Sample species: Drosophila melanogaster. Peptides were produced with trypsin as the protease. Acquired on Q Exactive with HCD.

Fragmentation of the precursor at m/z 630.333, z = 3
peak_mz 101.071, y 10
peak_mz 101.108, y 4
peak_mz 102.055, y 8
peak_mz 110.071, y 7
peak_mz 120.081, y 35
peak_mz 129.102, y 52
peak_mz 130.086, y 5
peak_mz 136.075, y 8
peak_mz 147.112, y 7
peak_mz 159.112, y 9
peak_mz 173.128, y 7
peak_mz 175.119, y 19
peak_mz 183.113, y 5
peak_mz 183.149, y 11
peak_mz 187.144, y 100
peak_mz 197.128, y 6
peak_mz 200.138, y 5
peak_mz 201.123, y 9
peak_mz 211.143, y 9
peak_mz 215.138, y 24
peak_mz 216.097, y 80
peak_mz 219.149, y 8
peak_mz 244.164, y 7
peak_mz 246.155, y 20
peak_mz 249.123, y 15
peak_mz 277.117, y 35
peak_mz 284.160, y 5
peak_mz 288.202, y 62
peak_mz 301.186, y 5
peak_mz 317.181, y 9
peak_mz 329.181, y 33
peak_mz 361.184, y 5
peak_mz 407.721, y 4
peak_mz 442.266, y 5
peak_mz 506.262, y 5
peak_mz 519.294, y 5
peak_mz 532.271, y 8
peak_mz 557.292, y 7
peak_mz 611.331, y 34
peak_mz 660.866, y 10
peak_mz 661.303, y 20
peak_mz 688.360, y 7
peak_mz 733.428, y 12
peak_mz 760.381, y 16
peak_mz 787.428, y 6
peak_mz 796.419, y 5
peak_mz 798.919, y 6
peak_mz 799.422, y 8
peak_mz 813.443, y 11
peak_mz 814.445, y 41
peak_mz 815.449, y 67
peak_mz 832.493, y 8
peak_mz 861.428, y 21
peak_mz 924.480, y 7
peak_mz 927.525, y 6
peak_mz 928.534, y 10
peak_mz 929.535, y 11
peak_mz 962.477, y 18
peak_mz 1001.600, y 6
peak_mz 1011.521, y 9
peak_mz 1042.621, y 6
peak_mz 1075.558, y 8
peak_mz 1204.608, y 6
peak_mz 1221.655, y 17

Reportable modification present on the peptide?
Modifications to report: none.

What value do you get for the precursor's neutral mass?
1887.977 Da, obtained as 3 × (m/z − 1.00728).

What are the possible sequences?
#1 KAEIDKELTTVEEDIR [high]

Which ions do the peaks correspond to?
- 175.119: y1
- 288.202: y2
- 532.271: y4
- 760.381: y6
- 861.428: y7
- 962.477: y8
- 1075.558: y9
- 1204.608: y10
- 200.138: b2
- 329.181: b3
- 442.266: b4
- 557.292: b5
- 407.721: b7(2+)
- 183.113: b2-17
- 796.419: b7-18
- 1011.521: b9-17
- 101.108: a1
- 301.186: a3
- 102.055: immonium E

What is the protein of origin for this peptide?
AT01712p (Dmel\CG11125, Q6NMT8), residues 356 to 371.

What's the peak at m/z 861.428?
Peak at m/z 861.428, assigned y7: the last 7 residues (TVEEDIR), charge 1+.

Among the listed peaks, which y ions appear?
y1, y2, y4, y6, y7, y8, y9 and y10.

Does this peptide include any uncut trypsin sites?
Missed after K1 and K6; count 2.